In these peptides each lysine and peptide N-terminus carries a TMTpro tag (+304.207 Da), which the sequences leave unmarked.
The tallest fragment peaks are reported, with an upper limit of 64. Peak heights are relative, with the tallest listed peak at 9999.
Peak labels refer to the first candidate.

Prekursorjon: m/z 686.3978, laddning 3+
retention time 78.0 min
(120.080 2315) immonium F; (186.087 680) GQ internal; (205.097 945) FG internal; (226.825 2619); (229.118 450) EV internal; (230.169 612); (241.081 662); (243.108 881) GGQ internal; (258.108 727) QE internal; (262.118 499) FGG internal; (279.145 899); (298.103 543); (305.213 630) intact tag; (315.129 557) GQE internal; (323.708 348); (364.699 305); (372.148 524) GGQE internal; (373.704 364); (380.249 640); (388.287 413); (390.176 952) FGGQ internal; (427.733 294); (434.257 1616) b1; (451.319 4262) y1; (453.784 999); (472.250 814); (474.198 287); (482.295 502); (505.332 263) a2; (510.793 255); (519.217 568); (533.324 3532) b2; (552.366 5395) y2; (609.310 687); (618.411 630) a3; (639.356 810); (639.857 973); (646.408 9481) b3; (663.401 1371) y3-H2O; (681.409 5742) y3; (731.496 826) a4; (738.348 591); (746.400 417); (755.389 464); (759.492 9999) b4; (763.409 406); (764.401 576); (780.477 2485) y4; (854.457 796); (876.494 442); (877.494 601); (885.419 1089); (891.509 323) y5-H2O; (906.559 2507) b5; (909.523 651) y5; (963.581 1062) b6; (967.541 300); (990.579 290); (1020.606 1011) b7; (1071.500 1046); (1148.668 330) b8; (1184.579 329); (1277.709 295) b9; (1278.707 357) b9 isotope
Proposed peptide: EVLIFGGQEVETK
Match confidence: 0.99
PTMs: only the fixed ones | Formula: C81[13C]14H155N17[15N]4O28 | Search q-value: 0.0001 | Stretches of unproven order: none

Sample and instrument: The digest was prepared with trypsin. Instrument = Orbitrap Fusion Lumos.